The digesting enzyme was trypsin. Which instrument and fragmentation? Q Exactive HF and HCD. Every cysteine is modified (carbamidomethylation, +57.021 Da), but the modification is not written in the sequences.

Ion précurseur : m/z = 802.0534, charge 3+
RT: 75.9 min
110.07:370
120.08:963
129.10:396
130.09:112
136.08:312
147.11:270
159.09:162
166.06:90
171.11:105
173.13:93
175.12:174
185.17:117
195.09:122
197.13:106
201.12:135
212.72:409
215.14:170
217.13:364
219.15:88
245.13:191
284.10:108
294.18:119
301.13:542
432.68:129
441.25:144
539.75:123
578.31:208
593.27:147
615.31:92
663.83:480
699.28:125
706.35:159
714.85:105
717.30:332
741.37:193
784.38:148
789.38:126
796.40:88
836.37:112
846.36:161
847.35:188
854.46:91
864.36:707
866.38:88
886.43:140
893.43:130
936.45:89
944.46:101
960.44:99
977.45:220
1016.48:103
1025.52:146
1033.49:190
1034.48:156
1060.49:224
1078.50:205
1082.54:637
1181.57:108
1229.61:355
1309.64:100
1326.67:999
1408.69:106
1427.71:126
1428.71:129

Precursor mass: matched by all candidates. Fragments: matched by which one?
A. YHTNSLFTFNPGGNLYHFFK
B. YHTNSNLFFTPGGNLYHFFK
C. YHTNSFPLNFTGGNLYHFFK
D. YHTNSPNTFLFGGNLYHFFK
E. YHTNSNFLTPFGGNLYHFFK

Choice E, YHTNSNFLTPFGGNLYHFFK.

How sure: very strong, 99%
Interpreted peaks: 110.07 = Imm-H; 120.08 = Imm-F; 129.10 = y1-18; 130.09 = y1-17; 136.08 = Imm-Y; 147.11 = y1; 197.13 = int. LT-18; 215.14 = int. LT; 217.13 = int. PF-28; 245.13 = int. PF; 294.18 = y2; 301.13 = b2; 432.68 = b7(2+); 441.25 = y3; 539.75 = b9(2+); 578.31 = y4; 615.31 = y10(2+); 663.83 = y11(2+); 699.28 = b6-18; 717.30 = b6; 741.37 = y5; 836.37 = a7; 846.36 = b7-18; 854.46 = y6; 864.36 = b7; 977.45 = b8; 1025.52 = y8; 1060.49 = b9-18; 1078.50 = b9; 1082.54 = y9; 1229.61 = y10; 1309.64 = y11-17; 1326.67 = y11; 1427.71 = y12; 1428.71 = y12 isotope